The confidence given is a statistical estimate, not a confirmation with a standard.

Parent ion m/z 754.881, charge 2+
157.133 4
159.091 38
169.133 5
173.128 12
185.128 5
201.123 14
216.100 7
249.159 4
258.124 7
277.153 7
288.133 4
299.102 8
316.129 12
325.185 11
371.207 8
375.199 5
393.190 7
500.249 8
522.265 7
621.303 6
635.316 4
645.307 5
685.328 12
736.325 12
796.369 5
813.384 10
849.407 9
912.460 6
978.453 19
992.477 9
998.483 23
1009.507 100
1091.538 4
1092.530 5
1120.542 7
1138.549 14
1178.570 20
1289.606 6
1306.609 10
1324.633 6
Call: IAWEPVQYFNNK
Conf.: almost certain
Competing matches: n/a
Share of listed intensity explained: 62%
Taxon: Homo sapiens
Matched peaks: a2 at 157.133, imm(W) at 159.091, b2 at 185.128, int(AW) at 258.124, int(WE-CO) at 288.133, int(WE) at 316.129, int(PVQ) at 325.185, b3 at 371.207, y3 at 375.199, b4 at 500.249, y4 at 522.265, int(PVQYF) at 635.316, y5 at 685.328, y6 at 813.384, y7 at 912.460, y8-NH3 at 992.477, y8 at 1009.507, y9-H2O at 1120.542, y9 at 1138.549, y10-H2O at 1306.609, y10 at 1324.633

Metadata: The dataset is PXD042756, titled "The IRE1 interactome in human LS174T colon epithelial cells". The sample was prepared from Homo sapiens. Sample details: strain: LS174T; material: colon epithelial cell line. The enzyme used for digestion was trypsin. Instrument used: Q Exactive. Fragment m/z values are singly charged equivalents where a charge could be assigned, and as recorded otherwise.